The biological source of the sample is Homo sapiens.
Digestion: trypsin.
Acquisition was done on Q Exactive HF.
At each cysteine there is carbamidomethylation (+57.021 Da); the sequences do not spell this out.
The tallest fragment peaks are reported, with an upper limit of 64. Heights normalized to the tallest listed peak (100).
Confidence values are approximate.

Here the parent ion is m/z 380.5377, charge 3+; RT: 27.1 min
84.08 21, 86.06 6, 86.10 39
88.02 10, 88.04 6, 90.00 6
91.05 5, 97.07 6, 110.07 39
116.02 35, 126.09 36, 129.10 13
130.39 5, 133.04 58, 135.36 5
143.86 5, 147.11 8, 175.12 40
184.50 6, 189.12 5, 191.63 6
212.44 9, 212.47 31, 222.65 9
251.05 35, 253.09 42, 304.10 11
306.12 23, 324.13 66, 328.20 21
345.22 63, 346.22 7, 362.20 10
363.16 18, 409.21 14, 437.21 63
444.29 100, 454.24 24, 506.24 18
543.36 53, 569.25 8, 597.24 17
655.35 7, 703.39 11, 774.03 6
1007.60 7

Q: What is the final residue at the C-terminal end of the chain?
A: Arginine (R)

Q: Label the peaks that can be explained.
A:
86.10,L/I immonium
88.04,D immonium
110.07,H immonium
126.09,K(ac)-NH3 immonium
133.04,C(cam) immonium
175.12,y1
222.65,y3^2
253.09,b2
306.12,b3-H2O
324.13,b3
328.20,y2-NH3
345.22,y2
437.21,b4
444.29,y3
543.36,y4
569.25,a5
597.24,b5
703.39,y5

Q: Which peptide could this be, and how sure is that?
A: HDALCVVK(ac)R (confidence 99%)

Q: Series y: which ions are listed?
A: y1, y2, y3, y4 and y5.

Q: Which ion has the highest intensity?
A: The ion y3 accounts for m/z 444.29: the last 3 residues (VKR), charge 1+.